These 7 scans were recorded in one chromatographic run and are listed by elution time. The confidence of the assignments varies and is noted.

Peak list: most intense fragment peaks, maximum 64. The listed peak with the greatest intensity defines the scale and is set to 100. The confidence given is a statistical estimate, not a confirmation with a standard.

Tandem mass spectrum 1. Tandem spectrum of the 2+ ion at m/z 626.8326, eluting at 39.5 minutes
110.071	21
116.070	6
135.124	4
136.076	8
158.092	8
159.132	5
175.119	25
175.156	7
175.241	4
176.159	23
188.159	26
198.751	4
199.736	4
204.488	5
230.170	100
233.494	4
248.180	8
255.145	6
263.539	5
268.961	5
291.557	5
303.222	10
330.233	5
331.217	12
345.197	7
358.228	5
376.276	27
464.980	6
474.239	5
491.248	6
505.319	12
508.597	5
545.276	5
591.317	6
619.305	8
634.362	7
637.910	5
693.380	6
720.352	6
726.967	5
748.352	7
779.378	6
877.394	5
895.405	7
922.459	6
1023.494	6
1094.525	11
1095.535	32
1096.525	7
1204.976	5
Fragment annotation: none
ID: no confident match

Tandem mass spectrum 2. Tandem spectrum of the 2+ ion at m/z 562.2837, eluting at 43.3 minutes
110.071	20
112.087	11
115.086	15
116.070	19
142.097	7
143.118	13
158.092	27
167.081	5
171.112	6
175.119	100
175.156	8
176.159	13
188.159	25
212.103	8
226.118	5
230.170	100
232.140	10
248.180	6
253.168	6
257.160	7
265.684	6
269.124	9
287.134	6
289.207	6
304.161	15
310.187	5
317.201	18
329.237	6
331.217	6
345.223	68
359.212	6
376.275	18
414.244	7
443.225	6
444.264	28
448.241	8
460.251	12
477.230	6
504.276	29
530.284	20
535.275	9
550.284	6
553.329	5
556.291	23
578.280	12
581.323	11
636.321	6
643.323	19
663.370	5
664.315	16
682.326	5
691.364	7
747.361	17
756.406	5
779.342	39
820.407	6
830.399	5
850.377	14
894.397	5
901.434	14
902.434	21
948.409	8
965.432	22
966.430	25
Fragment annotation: y_1 at 175.12; cleaved tag at 230.17; y_1-NH3 at 158.09; b_1 at 317.20; y_2 at 304.16; b_3 at 578.28; imm(R-NH3) at 112.09; b_4 at 691.36; a_1 at 289.21; b_2 at 477.23; y_2-NH3 at 287.13; b_5 at 820.41; a_3 at 550.28; a_4 at 663.37
ID: (tmt)-SC(cam)TLEER
Assignment confidence: 0.85

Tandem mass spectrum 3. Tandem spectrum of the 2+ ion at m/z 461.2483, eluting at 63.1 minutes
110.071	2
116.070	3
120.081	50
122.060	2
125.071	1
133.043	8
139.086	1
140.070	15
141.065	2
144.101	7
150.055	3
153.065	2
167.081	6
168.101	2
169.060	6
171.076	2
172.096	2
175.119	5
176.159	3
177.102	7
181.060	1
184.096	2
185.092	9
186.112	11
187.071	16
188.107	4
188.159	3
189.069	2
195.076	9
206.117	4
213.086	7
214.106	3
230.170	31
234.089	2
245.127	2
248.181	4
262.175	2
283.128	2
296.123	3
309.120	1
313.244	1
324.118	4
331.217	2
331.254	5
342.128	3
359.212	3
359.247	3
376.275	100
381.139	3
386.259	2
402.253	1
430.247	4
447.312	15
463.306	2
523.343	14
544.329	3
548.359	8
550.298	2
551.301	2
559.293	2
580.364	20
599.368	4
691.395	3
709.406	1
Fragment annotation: none
ID: no confident match

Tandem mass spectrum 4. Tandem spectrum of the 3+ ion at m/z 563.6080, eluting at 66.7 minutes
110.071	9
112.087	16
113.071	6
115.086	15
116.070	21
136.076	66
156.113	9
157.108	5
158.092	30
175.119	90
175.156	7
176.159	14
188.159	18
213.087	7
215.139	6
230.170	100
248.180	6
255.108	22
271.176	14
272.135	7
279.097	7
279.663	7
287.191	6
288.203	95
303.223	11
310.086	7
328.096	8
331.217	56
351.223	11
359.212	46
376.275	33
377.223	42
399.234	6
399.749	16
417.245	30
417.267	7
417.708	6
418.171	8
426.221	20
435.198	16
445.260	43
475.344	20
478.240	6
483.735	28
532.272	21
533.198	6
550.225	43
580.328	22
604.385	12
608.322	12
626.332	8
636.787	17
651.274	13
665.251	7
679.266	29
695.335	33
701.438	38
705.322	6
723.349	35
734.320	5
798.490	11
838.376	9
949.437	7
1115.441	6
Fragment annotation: none
ID: none found

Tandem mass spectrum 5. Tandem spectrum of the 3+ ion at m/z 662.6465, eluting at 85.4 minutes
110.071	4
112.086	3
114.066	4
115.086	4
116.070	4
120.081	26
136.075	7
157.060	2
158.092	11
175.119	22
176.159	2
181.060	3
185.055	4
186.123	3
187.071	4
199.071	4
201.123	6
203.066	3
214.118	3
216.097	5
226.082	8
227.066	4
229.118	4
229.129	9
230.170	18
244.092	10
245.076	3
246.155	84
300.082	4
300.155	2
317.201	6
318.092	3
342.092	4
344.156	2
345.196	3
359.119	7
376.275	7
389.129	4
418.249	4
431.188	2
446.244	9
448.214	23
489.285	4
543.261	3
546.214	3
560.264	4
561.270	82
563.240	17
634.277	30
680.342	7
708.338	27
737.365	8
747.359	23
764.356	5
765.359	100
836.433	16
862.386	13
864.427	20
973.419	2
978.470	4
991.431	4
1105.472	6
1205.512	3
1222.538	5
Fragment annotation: none
ID: no peptide assigned

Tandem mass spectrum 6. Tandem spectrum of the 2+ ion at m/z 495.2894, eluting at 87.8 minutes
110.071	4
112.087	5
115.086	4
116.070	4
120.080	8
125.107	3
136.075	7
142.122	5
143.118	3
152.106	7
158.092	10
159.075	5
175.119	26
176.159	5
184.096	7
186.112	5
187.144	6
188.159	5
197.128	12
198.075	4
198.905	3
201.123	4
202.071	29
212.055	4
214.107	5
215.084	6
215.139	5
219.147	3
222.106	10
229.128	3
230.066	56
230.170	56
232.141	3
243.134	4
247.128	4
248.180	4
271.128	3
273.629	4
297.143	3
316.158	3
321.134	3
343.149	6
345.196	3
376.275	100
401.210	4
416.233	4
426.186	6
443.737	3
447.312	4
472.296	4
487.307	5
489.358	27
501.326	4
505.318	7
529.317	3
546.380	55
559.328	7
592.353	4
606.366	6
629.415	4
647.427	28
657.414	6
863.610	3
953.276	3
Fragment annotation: none
ID: no confident match

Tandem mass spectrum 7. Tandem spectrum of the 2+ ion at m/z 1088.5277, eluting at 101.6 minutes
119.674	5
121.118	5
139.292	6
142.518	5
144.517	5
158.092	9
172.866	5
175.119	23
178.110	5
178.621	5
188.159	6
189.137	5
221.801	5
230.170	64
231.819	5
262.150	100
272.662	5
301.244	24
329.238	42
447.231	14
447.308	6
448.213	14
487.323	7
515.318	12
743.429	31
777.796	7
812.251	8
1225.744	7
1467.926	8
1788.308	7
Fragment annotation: none
ID: none found

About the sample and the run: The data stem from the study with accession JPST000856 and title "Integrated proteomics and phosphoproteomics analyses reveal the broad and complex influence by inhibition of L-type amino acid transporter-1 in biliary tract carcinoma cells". The sample was obtained from Homo sapiens. Conditions of this sample: strain: KKU-100; material: biliary tract cancer cells; extract: whole proteome. The enzyme used for digestion was trypsin. Instrument = Q Exactive.